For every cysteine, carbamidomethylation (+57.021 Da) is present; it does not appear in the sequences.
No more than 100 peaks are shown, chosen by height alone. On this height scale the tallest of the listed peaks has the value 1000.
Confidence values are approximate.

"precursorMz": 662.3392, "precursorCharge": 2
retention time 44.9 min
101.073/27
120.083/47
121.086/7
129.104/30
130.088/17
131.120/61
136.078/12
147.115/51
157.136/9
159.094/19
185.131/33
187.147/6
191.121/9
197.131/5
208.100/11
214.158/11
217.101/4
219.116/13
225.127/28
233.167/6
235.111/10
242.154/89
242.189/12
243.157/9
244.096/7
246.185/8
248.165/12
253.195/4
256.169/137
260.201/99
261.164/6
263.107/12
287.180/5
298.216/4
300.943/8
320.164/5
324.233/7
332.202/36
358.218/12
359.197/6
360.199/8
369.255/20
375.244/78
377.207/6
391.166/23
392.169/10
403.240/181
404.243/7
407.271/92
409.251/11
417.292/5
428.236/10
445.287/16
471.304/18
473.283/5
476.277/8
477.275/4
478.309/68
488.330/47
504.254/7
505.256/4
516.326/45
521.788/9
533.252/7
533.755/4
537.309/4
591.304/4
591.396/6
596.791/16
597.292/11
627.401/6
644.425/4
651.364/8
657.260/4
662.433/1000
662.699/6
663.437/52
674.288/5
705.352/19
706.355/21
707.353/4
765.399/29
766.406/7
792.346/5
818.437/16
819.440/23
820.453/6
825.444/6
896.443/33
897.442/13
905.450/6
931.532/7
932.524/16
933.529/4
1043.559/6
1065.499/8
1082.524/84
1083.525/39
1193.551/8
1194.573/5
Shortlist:
* LQWMNNQYVK, 99%
PTMs: none
Formula: C60H90N16O16S
Mass error: +14.9 ppm
Share of listed intensity explained: 18%
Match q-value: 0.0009
Species: Brochothrix thermosphacta
Ions assigned:
- 101.07: immonium Q
- 129.10: y1-H2O
- 130.09: y1-NH3
- 136.08: immonium Y
- 147.12: y1
- 159.09: immonium W
- 214.16: a2
- 225.13: b2-NH3
- 242.15: b2
- 243.16: b2 iso1
- 246.19: y2
- 409.25: y3
- 428.24: b3
- 533.25: y8-NH3^2+
- 533.76: y8-NH3^2+ iso1
- 537.31: y4
- 765.40: y6
- 766.41: y6 iso1
- 896.44: y7
- 897.44: y7 iso1
- 1065.50: y8-NH3
- 1082.52: y8
- 1083.53: y8 iso1
- 1193.55: y9-NH3
Likely interfering peptide: FDQLINDVETK [z=2] - y2 248.17, b2 263.11, y3 377.21, b3 391.17, y4 476.28, b4 504.25, y5 591.30, y6 705.35, y7 818.44

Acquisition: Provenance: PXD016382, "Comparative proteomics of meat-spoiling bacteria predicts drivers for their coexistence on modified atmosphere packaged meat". Experimental condition: material: bacterial cells; medium: meat simulation medium; time: exponential growth phase. Protein cleavage by trypsin. Instrument: Q Exactive HF-X (fragmentation by HCD).